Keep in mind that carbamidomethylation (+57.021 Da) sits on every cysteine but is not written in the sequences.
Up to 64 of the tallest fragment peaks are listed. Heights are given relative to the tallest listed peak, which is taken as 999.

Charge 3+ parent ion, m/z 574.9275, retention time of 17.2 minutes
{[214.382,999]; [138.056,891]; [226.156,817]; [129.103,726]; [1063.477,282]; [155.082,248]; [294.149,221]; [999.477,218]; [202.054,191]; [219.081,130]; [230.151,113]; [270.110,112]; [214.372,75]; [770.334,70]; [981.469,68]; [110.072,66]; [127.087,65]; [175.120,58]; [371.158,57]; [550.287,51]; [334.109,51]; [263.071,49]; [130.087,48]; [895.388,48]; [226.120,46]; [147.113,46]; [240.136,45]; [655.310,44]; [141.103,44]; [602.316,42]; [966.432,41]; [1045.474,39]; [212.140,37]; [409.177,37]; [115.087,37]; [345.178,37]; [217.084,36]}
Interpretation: AM[Oxidation]DTPKPAGGDEKDM[Oxidation]K, probability 0.99
Calculated mass: 1721.7600 Da | Precursor mass error: +0.4 ppm | Intensity explained: 40% | Organism: Homo sapiens | Precursor neutral mass: 1721.761 Da
Fragment matches: 147.113 y1 +K | 294.149 y2 +M[Oxidation] | 409.177 y3 +D | 895.388 y8 | 966.432 y9 +A | 1063.477 y10 +P | 219.081 b2 +AM[Oxidation] | 334.109 b3 +D | 129.103 y1-18 | 130.087 y1-17 | 230.151 y2-64 | 345.178 y3-64 | 602.316 y5-64 | 999.477 y10-64 | 1045.474 y10-18 | 155.082 b2-64 | 270.110 b3-64 | 371.158 b4-64

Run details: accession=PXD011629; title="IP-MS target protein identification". Sample conditions: material: SDS-PAGE gel band of immunoprecipitate; treatment: immunoprecipitation with monoclonal antibody; extract: antibody pull-down, in-gel digest. Protease: trypsin. Fragmentation was carried out by HCD.